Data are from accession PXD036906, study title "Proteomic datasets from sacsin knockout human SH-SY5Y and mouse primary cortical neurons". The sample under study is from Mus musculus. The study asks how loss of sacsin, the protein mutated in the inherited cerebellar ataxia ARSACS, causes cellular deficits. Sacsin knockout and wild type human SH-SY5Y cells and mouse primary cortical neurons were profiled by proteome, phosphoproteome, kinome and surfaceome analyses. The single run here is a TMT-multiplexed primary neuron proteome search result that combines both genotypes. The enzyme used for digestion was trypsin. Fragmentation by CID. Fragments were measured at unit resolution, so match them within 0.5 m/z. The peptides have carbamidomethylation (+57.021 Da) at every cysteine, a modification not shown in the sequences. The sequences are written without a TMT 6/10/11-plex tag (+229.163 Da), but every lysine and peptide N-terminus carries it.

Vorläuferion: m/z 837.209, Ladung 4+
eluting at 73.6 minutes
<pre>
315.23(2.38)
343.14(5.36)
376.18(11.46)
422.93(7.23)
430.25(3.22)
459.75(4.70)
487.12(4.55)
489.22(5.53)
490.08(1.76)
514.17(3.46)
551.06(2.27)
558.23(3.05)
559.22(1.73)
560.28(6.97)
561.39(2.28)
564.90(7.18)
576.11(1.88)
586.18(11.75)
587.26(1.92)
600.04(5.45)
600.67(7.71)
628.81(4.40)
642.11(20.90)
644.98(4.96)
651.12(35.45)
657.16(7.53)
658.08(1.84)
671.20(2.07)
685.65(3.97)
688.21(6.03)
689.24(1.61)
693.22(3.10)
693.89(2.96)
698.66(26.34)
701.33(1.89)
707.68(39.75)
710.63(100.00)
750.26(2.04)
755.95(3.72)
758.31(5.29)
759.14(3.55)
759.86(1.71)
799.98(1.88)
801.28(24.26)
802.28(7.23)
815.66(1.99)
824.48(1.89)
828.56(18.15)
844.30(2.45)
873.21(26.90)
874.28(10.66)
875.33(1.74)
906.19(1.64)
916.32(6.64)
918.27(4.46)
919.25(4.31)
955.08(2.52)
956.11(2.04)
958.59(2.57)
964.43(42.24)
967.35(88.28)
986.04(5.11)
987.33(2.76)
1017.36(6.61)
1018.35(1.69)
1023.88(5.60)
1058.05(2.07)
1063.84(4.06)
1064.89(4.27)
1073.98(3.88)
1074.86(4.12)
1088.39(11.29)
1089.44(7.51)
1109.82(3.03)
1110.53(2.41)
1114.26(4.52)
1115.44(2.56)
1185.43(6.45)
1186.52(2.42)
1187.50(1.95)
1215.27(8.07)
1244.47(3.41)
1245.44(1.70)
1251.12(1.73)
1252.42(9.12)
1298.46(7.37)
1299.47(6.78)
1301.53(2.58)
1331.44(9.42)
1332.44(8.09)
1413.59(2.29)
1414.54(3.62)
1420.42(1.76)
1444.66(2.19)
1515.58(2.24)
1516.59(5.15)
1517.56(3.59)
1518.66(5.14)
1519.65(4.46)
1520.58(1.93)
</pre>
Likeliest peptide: YKPAPLATLPSTLDPAEYDVSPETRR
Reliability: very high, 99%
PTMs: only the fixed ones
Formula: C145[13C]8H243N35[15N]2O46
Calculated mass: 3344.8022 Da
Matched intensity: 45%
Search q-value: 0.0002
Protein: NADH dehydrogenase [ubiquinone] 1 beta subcomplex subunit 4 (Ndufb4, Q9CQC7)
Location: 6-31
Species: Mus musculus
Observed mass: 3344.807 Da
Residues the ladder does not order: Y1-K2, P3-T8, P10-D14, P15-R26
Matched peaks: b2^2 (376.18) | b8-18^2 (642.11) | b8^2 (651.12) | b9-18^2 (698.66) | b9^2 (707.68) | y12^2 or y19-18^3 (710.63) | b14^2 (964.43) | y17^2 (967.35)